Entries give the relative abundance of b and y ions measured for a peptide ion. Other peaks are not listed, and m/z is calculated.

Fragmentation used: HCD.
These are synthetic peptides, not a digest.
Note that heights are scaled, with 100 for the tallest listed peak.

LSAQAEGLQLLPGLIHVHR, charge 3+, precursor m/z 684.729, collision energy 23
[175.1190 3] (y1)
[201.1234 19] (b2)
[272.1605 3] (b3)
[312.1779 3] (y2)
[400.2191 18] (b4)
[411.2463 1] (y3)
[464.7774 46] (y8^2)
[471.2562 14] (b5)
[521.3195 11] (y9^2)
[548.3052 5] (y4)
[577.8615 11] (y10^2)
[600.2988 10] (b6)
[641.8907 17] (y11^2)
[657.3203 4] (b7)
[661.3893 3] (y5)
[698.4328 9] (y12^2)
[726.9435 55] (y13^2)
[770.4043 4] (b8)
[774.4733 1] (y6)
[791.4648 65] (y14^2)
[826.9834 100] (y15^2)
[831.4948 2] (y7)
[891.0127 31] (y16^2)
[898.4629 12] (b9)
[926.5312 41] (y17^2)
[928.5475 65] (y8)
[970.0472 24] (y18^2)
[1011.5469 15] (b10)
[1041.6316 4] (y9)
[1124.6310 8] (b11)
[1154.7157 1] (y10)

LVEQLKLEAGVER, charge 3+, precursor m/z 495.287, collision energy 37
[175.1190 28] (y1)
[213.1598 22] (b2)
[304.1616 7] (y2)
[342.2024 3] (b3)
[403.2299 5] (y3)
[451.2587 14] (y8^2)
[460.2514 32] (y4)
[470.2609 5] (b4)
[507.8008 5] (y9^2)
[531.2885 59] (y5)
[571.8300 3] (y10^2)
[636.3513 12] (y11^2)
[660.3311 69] (y6)
[685.8856 7] (y12^2)
[711.4399 2] (b6)
[773.4152 100] (y7)
[901.5101 52] (y8)
[1014.5942 32] (y9)
[1142.6528 3] (y10)

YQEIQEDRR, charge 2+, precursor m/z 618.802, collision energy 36
[175.1190 80] (y1)
[292.1292 90] (b2)
[331.2201 100] (y2)
[352.1777 5] (y5^2)
[408.7198 38] (y6^2)
[421.1718 73] (b3)
[446.2470 8] (y3)
[473.2411 18] (y7^2)
[534.2559 12] (b4)
[537.2703 25] (y8^2)
[575.2896 5] (y4)
[662.3144 2] (b5)
[703.3482 8] (y5)
[816.4323 5] (y6)
[906.3840 8] (b7)
[945.4749 10] (y7)
[1062.4851 8] (b8)

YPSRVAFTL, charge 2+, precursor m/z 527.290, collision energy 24
[132.1019 33] (y1)
[233.1496 77] (y2)
[261.1234 12] (b2)
[337.6847 3] (b6^2)
[348.1554 2] (b3)
[380.2180 24] (y3)
[411.2189 19] (b7^2)
[445.7584 100] (y8^2)
[451.2551 1] (y4)
[461.7427 69] (b8^2)
[550.3235 1] (y5)
[603.3250 9] (b5)
[674.3621 30] (b6)
[706.4246 2] (y6)
[793.4567 37] (y7)
[821.4304 76] (b7)
[890.5094 34] (y8)
[922.4781 37] (b8)

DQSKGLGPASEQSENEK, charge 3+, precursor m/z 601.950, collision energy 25
[147.1128 8] (y1)
[244.0928 52] (b2)
[276.1554 7] (y2)
[331.1248 8] (b3)
[343.6770 4] (b7^2)
[367.6694 15] (y6^2)
[390.1983 13] (y3)
[392.2034 32] (b8^2)
[427.7220 42] (b9^2)
[432.1907 8] (y7^2)
[459.2198 4] (b4)
[471.2380 20] (b10^2)
[475.7067 29] (y8^2)
[516.2413 4] (b5)
[519.2409 18] (y4)
[535.7593 19] (b11^2)
[559.7516 40] (y10^2)
[588.2624 38] (y11^2)
[599.7886 16] (b12^2)
[606.2729 98] (y5)
[629.3253 33] (b6)
[643.3046 7] (b13^2)
[673.3151 5] (y13^2)
[686.3468 54] (b7)
[707.8259 3] (b14^2)
[734.3315 83] (y6)
[737.3626 9] (y14^2)
[764.8474 3] (b15^2)
[780.8787 100] (y15^2)
[829.3687 5] (b16^2)
[854.4366 33] (b9)
[863.3741 34] (y7)
[941.4687 10] (b10)
[950.4061 56] (y8)
[1021.4432 15] (y9)
[1070.5112 8] (b11)
[1118.4960 2] (y10)
[1175.5175 2] (y11)

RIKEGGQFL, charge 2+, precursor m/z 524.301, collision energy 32
[132.1019 14] (y1)
[270.1924 23] (b2)
[279.1703 56] (y2)
[385.2194 19] (b7^2)
[398.2874 17] (b3)
[458.7536 26] (b8^2)
[527.3300 17] (b4)
[584.3515 11] (b5)
[641.3729 18] (b6)
[769.4315 100] (b7)
[916.4999 10] (b8)

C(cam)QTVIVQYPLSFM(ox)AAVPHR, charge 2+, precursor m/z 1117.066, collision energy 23
[390.1442 5] (b3)
[409.2306 100] (y3)
[489.2126 15] (b4)
[508.2990 5] (y4)
[602.2966 20] (b5)
[701.3651 25] (b6)
[829.4236 15] (b7)
[973.0219 15] (y17^2)
[992.4870 40] (b8)
[1241.6460 70] (y11)
[1404.7092 25] (y12)
[1532.7678 25] (y13)
[1631.8363 15] (y14)
[1824.9023 5] (b16)

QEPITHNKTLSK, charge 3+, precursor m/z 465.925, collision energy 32
[147.1128 24] (y1)
[234.1448 34] (y2)
[258.1085 14] (b2)
[288.6894 1] (y5^2)
[345.7109 5] (y6^2)
[347.2289 10] (y3)
[414.2403 26] (y7^2)
[448.2766 15] (y4)
[464.7642 66] (y8^2)
[521.3062 28] (y9^2)
[569.8326 100] (y10^2)
[576.3715 11] (y5)
[625.3304 12] (b11^2)
[690.4145 26] (y6)
[827.4734 14] (y7)
[928.5211 27] (y8)
[1041.6051 2] (y9)

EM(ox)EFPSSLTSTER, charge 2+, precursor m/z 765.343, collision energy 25
[175.1190 2] (y1)
[277.0853 8] (b2)
[405.2092 1] (y3)
[406.1279 9] (b3)
[489.2485 11] (y9^2)
[492.2412 5] (y4)
[553.1963 9] (b4)
[562.7828 5] (y10^2)
[593.2889 8] (y5)
[706.3730 5] (y6)
[793.4050 6] (y7)
[880.4371 6] (y8)
[977.4898 100] (y9)
[1124.5582 10] (y10)
[1253.6008 12] (y11)

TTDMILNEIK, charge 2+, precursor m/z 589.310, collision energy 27
[147.1128 10] (y1)
[203.1026 46] (b2)
[260.1969 9] (y2)
[318.1296 36] (b3)
[389.2395 4] (y3)
[430.7491 2] (y7^2)
[449.1701 14] (b4)
[503.2824 21] (y4)
[538.7864 3] (y9^2)
[562.2542 7] (b5)
[616.3665 59] (y5)
[675.3382 2] (b6)
[729.4505 40] (y6)
[860.4910 31] (y7)
[918.4237 2] (b8)
[975.5179 100] (y8)
[1076.5657 7] (y9)

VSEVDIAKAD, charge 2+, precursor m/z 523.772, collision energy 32
[134.0448 27] (y1)
[187.1077 60] (b2)
[205.0819 12] (y2)
[316.1503 45] (b3)
[333.1768 79] (y3)
[404.2140 84] (y4)
[517.2980 39] (y5)
[632.3250 100] (y6)
[731.3934 75] (y7)
[860.4360 49] (y8)
[947.4680 78] (y9)

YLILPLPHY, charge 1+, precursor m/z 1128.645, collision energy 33
[277.1547 24] (b2)
[319.1401 18] (y2)
[390.2387 24] (b3)
[416.1928 100] (y3)
[503.3228 5] (b4)
[529.2769 4] (y4)
[600.3755 11] (b5)
[626.3297 42] (y5)
[713.4596 3] (b6)
[739.4138 9] (y6)
[852.4978 2] (y7)
[965.5818 2] (y8)